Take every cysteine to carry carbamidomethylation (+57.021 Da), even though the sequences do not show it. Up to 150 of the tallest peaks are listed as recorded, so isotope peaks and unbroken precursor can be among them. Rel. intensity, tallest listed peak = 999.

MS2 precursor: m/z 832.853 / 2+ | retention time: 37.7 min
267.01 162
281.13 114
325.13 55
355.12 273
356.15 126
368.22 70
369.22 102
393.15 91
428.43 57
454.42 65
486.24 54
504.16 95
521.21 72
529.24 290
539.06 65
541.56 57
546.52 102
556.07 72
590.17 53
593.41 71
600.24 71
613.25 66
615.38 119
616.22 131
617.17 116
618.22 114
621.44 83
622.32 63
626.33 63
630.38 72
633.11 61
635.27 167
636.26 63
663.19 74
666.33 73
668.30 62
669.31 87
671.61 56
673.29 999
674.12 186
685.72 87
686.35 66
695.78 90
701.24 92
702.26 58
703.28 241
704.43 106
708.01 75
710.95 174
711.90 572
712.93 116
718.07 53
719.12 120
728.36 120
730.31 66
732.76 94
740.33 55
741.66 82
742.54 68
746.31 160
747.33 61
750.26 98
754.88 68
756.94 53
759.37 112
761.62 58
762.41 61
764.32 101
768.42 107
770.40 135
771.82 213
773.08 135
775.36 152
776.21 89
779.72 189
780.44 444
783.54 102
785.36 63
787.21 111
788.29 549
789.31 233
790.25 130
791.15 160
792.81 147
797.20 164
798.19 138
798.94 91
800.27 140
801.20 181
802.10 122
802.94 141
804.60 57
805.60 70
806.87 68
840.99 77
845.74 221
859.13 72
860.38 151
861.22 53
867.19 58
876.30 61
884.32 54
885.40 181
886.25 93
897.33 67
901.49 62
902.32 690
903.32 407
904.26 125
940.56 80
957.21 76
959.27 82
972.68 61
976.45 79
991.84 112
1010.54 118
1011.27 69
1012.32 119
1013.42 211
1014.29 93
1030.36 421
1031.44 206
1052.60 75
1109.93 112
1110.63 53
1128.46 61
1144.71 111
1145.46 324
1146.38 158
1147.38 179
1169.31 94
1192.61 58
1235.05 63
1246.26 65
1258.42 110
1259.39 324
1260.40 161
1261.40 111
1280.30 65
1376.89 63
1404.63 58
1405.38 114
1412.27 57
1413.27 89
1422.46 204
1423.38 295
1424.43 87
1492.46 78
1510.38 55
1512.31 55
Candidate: IEYNDQNDGSCDVK(+8)
Reliability: 99%
PTMs: a heavy SILAC label on K14 | Formula: C60[13C]6H101N17[15N]2O29S | Calculated monoisotopic mass: 1663.6875 Da | Matched intensity: 34% | Bond coverage: 10 of 13 | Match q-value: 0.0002 | Protein: Filamin-B (FLNB, O75369) | Organism: Homo sapiens
Explained peaks: 369.22 (y3), 529.24 (y4), 616.22 (y5), 635.27 (b5), 636.26 (b5 isotope), 673.29 (y6), 674.12 (y6 isotope), 711.90 (y12^2+), 746.31 (b6-NH3), 747.33 (b6-NH3 isotope), 788.29 (y7), 789.31 (y7 isotope), 884.32 (y8-H2O), 902.32 (y8), 903.32 (y8 isotope), 1030.36 (y9), 1031.44 (y9 isotope), 1128.46 (y10-NH3), 1145.46 (y10), 1146.38 (y10 isotope), 1259.39 (y11), 1260.40 (y11 isotope), 1422.46 (y12), 1492.46 (b13-H2O)

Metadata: Origin (species): Homo sapiens. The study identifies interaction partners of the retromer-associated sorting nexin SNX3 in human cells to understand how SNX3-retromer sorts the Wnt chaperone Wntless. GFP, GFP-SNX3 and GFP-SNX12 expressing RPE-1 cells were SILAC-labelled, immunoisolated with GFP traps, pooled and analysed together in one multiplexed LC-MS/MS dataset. Recorded for this sample: strain: RPE-1; material: cell lysate; extract: GFP nanotrap immunoprecipitation; silac channels: GFP (light), GFP-SNX3 (medium), GFP-SNX12 (heavy). For digestion, trypsin was used. Spectra were acquired by CID fragmentation; the instrument was LTQ Orbitrap Velos. Fragment masses are of low resolution, good to about 0.5 m/z.